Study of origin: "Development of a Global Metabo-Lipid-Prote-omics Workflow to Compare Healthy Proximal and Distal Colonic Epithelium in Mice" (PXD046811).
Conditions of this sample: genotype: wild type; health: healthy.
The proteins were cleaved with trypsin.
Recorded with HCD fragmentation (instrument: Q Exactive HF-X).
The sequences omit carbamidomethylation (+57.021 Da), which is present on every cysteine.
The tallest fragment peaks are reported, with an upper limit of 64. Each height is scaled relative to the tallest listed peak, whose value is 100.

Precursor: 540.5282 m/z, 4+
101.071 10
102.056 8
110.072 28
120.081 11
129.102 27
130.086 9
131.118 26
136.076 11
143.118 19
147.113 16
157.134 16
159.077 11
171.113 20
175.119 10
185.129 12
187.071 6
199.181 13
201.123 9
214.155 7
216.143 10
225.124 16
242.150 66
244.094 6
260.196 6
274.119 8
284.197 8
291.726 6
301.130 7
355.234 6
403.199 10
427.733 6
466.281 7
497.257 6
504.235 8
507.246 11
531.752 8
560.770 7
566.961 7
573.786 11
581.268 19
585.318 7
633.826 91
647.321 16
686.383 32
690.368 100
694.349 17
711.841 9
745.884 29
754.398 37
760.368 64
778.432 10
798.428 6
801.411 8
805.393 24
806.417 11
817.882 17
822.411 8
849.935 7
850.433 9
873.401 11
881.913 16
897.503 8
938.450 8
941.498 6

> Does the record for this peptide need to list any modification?
Negative.

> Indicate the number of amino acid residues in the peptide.
17 residues long.

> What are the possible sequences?
VALLQDPEFYEHRKEER - 99%

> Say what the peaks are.
175.119: y1; 427.733: y6 2+; 573.786: y8 2+; 647.321: y9 2+; 711.841: y10 2+; 760.368: y11 2+; 507.246: y11 3+; 817.882: y12 2+; 881.913: y13 2+; 938.450: y14 2+; 171.113: b2; 284.197: b3; 873.401: y13-NH3 2+; 143.118: a2; 355.234: int. LLQ; 101.071: Imm-Q; 102.056: Imm-E; 110.072: Imm-H; 120.081: Imm-F; 136.076: Imm-Y

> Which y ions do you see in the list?
y1, y6, y8, y9, y10, y11, y12, y13 and y14.

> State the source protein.
Bifunctional 3'-phosphoadenosine 5'-phosphosulfate synthase 2 (Papss2, O88428), residues 331 to 347 (other genes whose proteins hold it: 1).